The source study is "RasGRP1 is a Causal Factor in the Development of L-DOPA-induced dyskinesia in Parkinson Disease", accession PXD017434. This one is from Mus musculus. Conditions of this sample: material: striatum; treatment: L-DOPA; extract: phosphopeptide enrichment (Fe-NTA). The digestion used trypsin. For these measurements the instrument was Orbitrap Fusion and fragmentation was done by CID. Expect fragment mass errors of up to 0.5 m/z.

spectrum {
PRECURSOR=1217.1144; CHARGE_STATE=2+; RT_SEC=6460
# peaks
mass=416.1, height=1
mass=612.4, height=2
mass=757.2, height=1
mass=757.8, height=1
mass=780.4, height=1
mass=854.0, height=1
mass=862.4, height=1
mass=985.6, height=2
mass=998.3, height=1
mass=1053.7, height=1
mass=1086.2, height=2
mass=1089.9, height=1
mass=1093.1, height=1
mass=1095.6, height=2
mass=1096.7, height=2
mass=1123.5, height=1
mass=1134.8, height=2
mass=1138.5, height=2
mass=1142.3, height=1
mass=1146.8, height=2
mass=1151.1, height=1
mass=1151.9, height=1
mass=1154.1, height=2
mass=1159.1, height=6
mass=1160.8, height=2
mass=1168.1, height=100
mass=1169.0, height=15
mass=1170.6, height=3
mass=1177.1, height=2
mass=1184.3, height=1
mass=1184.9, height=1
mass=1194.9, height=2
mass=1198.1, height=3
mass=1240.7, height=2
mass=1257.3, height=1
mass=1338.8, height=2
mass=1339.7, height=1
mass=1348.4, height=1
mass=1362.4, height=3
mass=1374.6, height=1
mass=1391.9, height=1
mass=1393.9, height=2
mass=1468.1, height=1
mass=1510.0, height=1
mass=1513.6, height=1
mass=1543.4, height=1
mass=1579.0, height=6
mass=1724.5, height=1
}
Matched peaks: b4 at 612.4 | b8 at 1095.6 | y9-H3PO4 at 1240.7 | b9-H2O at 1134.8 | b11-H3PO4 at 1579.0 | prec-H3PO4++ at 1168.1 | b8 isotope at 1096.7
Rank 1: [+229.1629]-GEPVPAWEGK[+229.1629]S[+79.9663]PEQEVR (confident, 99%)
Modifications: a TMT 6/10/11-plex tag on the N-terminus, a TMT 6/10/11-plex tag on K10 and phosphorylation on S11
Elemental formula: C99[13C]8H168N25[15N]2O35P
Source protein: Microtubule-associated protein 1A (Map1a, Q9QYR6)
Protein positions: 1638-1654
Protein's organism: Mus musculus